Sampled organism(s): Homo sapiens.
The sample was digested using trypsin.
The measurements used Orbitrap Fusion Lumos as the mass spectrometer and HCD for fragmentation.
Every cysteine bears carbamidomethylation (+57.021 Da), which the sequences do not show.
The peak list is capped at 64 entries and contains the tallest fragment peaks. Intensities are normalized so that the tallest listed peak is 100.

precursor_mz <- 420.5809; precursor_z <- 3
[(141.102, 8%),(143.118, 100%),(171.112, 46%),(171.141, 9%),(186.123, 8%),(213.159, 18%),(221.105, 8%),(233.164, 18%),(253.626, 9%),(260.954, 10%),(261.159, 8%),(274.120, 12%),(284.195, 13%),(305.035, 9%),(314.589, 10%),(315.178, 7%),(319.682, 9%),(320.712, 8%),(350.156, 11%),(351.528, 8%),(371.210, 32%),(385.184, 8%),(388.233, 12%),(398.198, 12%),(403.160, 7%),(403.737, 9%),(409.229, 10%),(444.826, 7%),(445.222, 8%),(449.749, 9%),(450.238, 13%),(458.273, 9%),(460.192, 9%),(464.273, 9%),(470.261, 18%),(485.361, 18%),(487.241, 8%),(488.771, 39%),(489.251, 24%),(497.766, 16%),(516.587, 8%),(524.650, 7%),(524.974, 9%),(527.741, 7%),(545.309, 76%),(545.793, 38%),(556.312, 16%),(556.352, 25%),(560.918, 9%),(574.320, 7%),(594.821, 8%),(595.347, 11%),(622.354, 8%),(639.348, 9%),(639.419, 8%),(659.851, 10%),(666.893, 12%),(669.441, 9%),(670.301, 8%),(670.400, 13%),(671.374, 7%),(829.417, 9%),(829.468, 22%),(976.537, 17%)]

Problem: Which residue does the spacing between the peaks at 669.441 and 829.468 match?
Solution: Peak-to-peak difference 160.027; matches cysteine (C) with carbamidomethylation, residue mass 160.031.

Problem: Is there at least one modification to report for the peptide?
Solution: Affirmative: a SILAC label on K10 and a SILAC label on K11.

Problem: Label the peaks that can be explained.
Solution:
* 143.12 = a2
* 171.11 = b2
* 284.20 = b3
* 488.77 = y8 2+
* 545.31 = y9 2+
* 556.35 = y5
* 669.44 = y6
* 829.47 = y7
* 976.54 = y8

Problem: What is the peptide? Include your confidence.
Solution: AVIFCLSADK[Label:2H(4)]K[Label:2H(4)]
Estimated probability: 99%

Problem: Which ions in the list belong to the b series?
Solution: b2 and b3.